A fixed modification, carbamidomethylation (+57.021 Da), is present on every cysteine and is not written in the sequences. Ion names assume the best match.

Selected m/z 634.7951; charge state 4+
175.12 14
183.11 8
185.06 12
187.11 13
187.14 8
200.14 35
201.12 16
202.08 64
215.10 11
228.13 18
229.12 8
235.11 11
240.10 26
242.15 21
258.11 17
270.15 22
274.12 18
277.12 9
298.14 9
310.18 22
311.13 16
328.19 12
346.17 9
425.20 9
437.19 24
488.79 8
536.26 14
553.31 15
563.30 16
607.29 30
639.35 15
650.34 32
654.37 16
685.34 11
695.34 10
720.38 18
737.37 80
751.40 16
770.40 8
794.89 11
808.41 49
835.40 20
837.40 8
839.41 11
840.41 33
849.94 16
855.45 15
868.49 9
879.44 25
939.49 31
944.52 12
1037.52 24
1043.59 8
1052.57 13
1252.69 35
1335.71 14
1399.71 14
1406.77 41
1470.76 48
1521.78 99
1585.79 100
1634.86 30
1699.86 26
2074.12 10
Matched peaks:
y7	737.37
y8	808.41
y6	650.34
b5	607.29
y9	879.44
y11	1037.52
b3	437.19
b7	835.40
b2	274.12
b6	720.38
y5	563.30
b4	536.26
Possible peptides:
1. LCYVALDFEQEMGTAASSSSLEK	95%
Modified residues: only the fixed ones
Mass error: +0.2 ppm
Matched intensity: 25%
Bond coverage: 12 of 22
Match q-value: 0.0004
Precursor neutral mass: 2535.151 Da
Residues the ladder does not order: L1-C2, F8-M12, G13-T14, S19-K23

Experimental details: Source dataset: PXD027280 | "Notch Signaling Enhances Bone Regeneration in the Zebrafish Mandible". In terms of species, the sample is from Danio rerio. Recorded for this sample: material: regenerating mandible tissue. enzyme=trypsin. Spectrometer: Q Exactive HF. Charge deconvolution was applied to those fragments whose charge was readable.